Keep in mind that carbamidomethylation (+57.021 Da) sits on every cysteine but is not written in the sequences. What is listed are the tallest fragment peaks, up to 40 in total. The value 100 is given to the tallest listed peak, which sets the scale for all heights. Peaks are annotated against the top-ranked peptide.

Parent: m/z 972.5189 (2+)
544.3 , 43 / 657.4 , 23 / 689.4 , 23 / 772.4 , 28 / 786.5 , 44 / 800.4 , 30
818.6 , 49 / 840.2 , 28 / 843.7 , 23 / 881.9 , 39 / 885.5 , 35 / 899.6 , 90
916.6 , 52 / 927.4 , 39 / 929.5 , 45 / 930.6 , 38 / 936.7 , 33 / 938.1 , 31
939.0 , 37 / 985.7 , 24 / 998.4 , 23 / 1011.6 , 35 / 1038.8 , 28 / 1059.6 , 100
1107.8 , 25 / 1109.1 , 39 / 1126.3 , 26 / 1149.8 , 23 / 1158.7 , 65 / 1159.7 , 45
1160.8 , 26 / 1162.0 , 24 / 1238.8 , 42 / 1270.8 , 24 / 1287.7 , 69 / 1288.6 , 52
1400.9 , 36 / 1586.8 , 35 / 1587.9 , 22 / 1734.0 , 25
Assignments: {"544.3": "b5", "657.4": "b6", "689.4": "y6", "786.5": "b7", "800.4": "y7-H2O", "818.6": "y7", "885.5": "b8", "1059.6": "y9", "1158.7": "y10", "1159.7": "y10 iso1", "1270.8": "y11-NH3", "1287.7": "y11", "1288.6": "y11 iso1", "1400.9": "y12", "1586.8": "y14", "1587.9": "y14 iso1", "1734.0": "y15"}
Proposed peptides:
1. LPFGEIEVLQENSDLIK (confident)
PTMs: none | Chemical formula: C88H142N20O29 | Theoretical neutral mass: 1943.0252 Da | Share of listed intensity explained: 48% | Cleavages seen: 8 of 16 | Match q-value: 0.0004 | Observed mass: 1943.023 Da | Order not fixed by the main ion series: L1-P2, G4-E5, L9-Q10, N12-K17

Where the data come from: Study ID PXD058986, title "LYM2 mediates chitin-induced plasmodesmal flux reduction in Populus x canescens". The biological source of the sample is Populus tremula x Populus alba. The study asks whether poplar LYM2 paralogs and PcLYM2-2 splice variants are made as proteins and bind chitin. Leaf protein extracts of soil-grown grey poplar were enriched on chitin magnetic beads, and the pull-downs were separated by SDS-PAGE, digested in-gel and analysed by LC-MS/MS; there is no control group. Experimental condition: strain: INRA 717-1B4; material: leaf; extract: chitin bead affinity pull-down, SDS-PAGE gel slice in-gel tryptic digest. Digestion enzyme: trypsin. For these measurements the instrument was LTQ Orbitrap Velos. Fragment tolerance: 0.5 m/z.